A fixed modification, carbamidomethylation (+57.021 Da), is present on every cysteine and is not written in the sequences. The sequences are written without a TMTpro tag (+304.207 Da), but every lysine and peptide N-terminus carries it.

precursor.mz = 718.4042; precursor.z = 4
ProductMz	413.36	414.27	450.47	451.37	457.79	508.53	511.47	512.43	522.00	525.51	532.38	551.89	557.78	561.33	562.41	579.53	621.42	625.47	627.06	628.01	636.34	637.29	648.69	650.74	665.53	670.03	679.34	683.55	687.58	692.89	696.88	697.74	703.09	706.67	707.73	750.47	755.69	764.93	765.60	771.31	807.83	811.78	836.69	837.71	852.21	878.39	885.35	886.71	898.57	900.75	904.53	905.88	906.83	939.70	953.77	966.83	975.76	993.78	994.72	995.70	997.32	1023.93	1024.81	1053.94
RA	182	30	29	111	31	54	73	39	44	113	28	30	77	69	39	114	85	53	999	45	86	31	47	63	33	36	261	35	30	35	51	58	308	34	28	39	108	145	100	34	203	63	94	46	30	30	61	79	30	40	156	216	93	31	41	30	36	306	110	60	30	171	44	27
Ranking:
1. ITETEDPVKFHEAWQK 0.99
PTMs: only the fixed ones; Formula: C113[13C]21H207N25[15N]6O37; Theoretical neutral mass: 2869.5796 Da; Source protein: CTP synthase 2 (CTPS2, Q9NRF8); Protein positions: 345-360; Protein's organism: Homo sapiens; Precursor neutral mass: 2869.588 Da
Fragment ions: 627.06 is y10 3+, 703.09 is b13 3+, 993.78 is b6, 679.34 is b12 3+, 807.83 is b15 3+, 764.93 is b14 3+, 579.53 is y2, 451.37 is y1, 994.72 is b6 13C, 765.60 is y3, 836.69 is y4, 636.34 is b11 3+, 837.71 is y4 13C, 939.70 is y10 2+, 997.32 is y11 2+

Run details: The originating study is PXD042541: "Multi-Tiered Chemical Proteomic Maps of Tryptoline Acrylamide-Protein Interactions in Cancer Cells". The sample was taken from Homo sapiens. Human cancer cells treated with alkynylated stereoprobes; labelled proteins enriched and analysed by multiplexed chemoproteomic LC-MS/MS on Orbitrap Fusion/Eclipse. Proteins were cut into peptides with trypsin. The fragments were produced by CID. The fragment scans are low resolution (about ±0.5 m/z).